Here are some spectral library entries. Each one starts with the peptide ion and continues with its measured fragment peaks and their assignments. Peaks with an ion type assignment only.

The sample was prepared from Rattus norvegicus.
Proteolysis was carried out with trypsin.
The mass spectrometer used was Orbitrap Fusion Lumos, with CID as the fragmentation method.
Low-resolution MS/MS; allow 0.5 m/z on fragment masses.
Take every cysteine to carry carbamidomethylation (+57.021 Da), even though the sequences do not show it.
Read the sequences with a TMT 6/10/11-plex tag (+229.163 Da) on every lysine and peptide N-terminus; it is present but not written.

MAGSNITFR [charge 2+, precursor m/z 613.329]
305.1 13 y_2-NH3
333.2 18 a_1
361.2 32 b_1
432.2 19 b_2
489.2 14 b_3
558.3 10 b_4-H2O
604.5 100 precursor-H2O²⁺
650.2 10 y_5
690.3 44 b_5
794.4 36 y_7
803.4 49 b_6
865.4 80 y_8
886.4 22 b_7-H2O
904.4 37 b_7
1033.5 22 b_8-H2O
1051.5 24 b_8
Assignment confidence: very high

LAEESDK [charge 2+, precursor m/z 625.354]
315.2 9 a_1
343.2 26 b_1
376.3 87 y_1
414.2 16 b_2
491.2 7 y_2
515.3 3 a_3
543.3 28 b_3
544.3 6 b_3 iso1
578.3 27 y_3
616.3 62 precursor-H2O²⁺
644.4 4 a_4
672.3 24 b_4
689.4 4 y_4-H2O
707.4 24 y_4
759.4 5 b_5
818.4 5 y_5-H2O
836.3 22 y_5
856.5 4 b_6-H2O
874.4 100 b_6
875.4 8 b_6 iso1
907.4 50 y_6
Assignment confidence: very high

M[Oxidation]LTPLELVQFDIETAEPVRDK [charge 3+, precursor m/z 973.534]
801.7 33 b_5
843.8 46 y_5
1144.9 29 y_8
1164.9 100 y_18²⁺
Assignment confidence: very high

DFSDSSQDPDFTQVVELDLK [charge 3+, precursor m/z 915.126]
376.3 27 y_1
489.4 23 y_2
490.4 4 y_2 iso1
586.5 8 y_3-H2O
604.4 46 y_3
605.4 9 y_3 iso1
694.3 3 b_4
699.5 4 y_4-H2O
717.4 22 y_4
718.4 6 y_4 iso1
735.8 6 b_11²⁺
777.5 6 b_12-H2O²⁺
781.4 5 b_5
786.5 10 b_12²⁺
808.1 5 y_12-H2O²⁺
817.3 17 y_12²⁺
828.5 5 y_5-H2O
841.6 5 b_13-H2O²⁺
846.5 27 y_5
847.4 7 y_5 iso1
850.6 9 b_13²⁺
874.7 6 y_13²⁺
891.1 10 b_14-H2O²⁺
900.2 100 b_14²⁺
927.6 3 y_6-H2O
940.7 9 b_15-H2O²⁺
945.6 30 y_6
946.6 9 y_6 iso1
949.4 30 b_15²⁺
996.4 23 b_7
997.5 7 b_7 iso1
1014.2 42 b_16²⁺
1044.7 9 y_7
1045.6 3 y_7 iso1
1070.8 53 b_17²⁺
1111.5 35 b_8
1112.5 12 b_8 iso1
1128.3 29 b_18²⁺
1172.8 3 y_8
1184.9 55 b_19²⁺
1323.6 3 b_10
1470.7 9 b_11
1471.7 5 b_11 iso1
1571.7 5 b_12
1572.8 3 b_12 iso1
1699.8 4 b_13
1798.7 4 b_14
Assignment confidence: very high

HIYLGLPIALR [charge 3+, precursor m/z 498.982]
285.3 61 y_5²⁺
359.2 6 y_3
367.2 6 b_1
378.9 36 b_4²⁺
407.2 37 b_5²⁺
426.9 6 y_8²⁺
463.9 82 b_6²⁺
480.4 10 b_2
569.3 100 y_5
570.2 24 y_5 iso1
643.2 7 b_3
739.4 16 y_7
813.4 18 b_5
814.4 10 b_5 iso1
926.5 18 b_6
927.5 6 b_6 iso1
Assignment confidence: very high